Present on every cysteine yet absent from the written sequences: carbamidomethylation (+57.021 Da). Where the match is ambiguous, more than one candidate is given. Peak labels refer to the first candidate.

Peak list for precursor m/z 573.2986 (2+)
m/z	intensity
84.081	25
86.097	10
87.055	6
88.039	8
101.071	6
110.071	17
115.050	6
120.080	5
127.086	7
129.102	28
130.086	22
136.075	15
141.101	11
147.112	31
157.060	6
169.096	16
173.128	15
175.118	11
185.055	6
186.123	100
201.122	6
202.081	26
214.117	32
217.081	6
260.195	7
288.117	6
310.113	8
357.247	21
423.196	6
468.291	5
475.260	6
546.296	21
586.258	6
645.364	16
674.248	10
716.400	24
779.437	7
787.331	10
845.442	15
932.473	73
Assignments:
* 175.12 = y(1)+ +R
* 475.26 = y(4)+ +NSV
* 546.30 = y(5)+ +A
* 645.36 = y(6)+ +V
* 716.40 = y(7)+ +A
* 845.44 = y(8)+ +E
* 932.47 = y(9)+ +S
* 214.12 = b(2)+ +NV
* 87.06 = a(1)+
* 186.12 = a(2)+
* 202.08 = NS internal
* 217.08 = SE internal
* 288.12 = SEA internal
Proposed peptides: {"NVSEAVANSVR": "99%"}
Mods: none; Error: -0.9 ppm; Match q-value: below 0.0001; Stretches of unproven order: N1-V2, N8-V10

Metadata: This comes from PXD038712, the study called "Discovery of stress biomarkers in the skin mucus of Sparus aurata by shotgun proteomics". Sample origin: Sparus aurata. Conditions of this sample: material: skin mucus; treatment: hypoxia. Digested with trypsin. Measurements were performed with Q Exactive as the instrument.